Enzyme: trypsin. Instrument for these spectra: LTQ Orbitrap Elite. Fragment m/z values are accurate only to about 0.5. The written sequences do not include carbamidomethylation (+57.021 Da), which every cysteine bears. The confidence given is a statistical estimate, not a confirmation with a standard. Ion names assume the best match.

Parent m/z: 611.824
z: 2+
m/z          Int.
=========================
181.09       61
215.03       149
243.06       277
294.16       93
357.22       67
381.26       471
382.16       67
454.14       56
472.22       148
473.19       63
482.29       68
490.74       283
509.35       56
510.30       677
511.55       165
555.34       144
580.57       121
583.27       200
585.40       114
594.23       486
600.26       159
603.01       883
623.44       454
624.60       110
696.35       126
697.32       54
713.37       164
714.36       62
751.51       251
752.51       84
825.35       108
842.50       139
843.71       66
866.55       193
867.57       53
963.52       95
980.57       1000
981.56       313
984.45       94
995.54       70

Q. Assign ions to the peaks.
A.
ion	m/z
y1	181.09
y2	294.16
y3	381.26
y4	510.30
y5	623.44
y6	751.51
y7	866.55
y8	980.57
y8^2+	490.74
y9^2+	555.34
b2	243.06
b3	357.22
b4	472.22
b5	600.26
b6	713.37
b7	842.50
y8-17	963.52
b4-18	454.14
b5-17	583.27
b6-17	696.35
b7-17	825.35
a2	215.03
prec-18^2+	603.01
y3 13C	382.16
b4 13C	473.19
y5 13C	624.60
b6-17 13C	697.32
b6 13C	714.36
y6 13C	752.51
y7 13C	867.57
y8 13C	981.56

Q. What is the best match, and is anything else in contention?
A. LENDQIESLR(+6) - almost certain

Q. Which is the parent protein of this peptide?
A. Methionine--tRNA ligase, cytoplasmic (MARS1, P56192), residues 805 to 814.

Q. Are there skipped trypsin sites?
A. No.

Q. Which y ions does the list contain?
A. y1, y2, y3, y4, y5, y6, y7, y8 and y9.